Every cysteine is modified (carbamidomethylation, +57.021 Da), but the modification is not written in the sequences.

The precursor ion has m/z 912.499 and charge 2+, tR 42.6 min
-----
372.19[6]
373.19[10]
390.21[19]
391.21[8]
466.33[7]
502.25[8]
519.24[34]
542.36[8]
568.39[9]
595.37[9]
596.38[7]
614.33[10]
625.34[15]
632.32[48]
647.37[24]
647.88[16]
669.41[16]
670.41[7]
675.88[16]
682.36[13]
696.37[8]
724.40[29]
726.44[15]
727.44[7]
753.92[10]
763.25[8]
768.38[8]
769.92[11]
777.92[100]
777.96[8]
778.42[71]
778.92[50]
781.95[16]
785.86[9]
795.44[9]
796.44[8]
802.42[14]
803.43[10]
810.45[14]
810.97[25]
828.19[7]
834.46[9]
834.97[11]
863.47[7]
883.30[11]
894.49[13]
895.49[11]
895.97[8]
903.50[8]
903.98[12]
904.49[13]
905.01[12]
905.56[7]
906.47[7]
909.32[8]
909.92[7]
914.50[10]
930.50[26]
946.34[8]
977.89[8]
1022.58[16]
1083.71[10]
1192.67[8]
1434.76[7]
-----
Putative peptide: VGLPVEEAVKGILEQGW (confident, 99%)
Mods: none; Chemical formula: C84H134N20O25; Monoisotopic mass: 1822.9829 Da; Share of listed intensity explained: 46%; Backbone bonds with an ion: 13 of 16; Protein's organism: Homo sapiens; Observed mass: 1822.983 Da; Order not shown by the fragments: V1-G2, P4-V5, G11-I12
Fragment matches: y3-H2O (372.19), y3-NH3 (373.19), y3 (390.21), b5 (466.33), y4-NH3 (502.25), y4 (519.24), b6 (595.37), y5-H2O (614.33), y5 (632.32), a7 (696.37), b7 (724.40), y14++ (777.92), b15++ (781.95), b8 (795.44), y7 (802.42), y7 iso1 (803.43), b16++ (810.45), y15++ (834.46), b9 (894.49), precursor-H2O++ (903.50), y8 (930.50), b10 (1022.58), b12 (1192.67), b14 (1434.76)

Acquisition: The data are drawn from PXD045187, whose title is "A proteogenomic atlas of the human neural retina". Sampled organism(s): Homo sapiens. Sample conditions: material: neural retina; clinical group: healthy (no visual impairment). Protease used: chymotrypsin. Spectra were acquired on timsTOF Pro 2. Fragment tolerance: 0.5 m/z.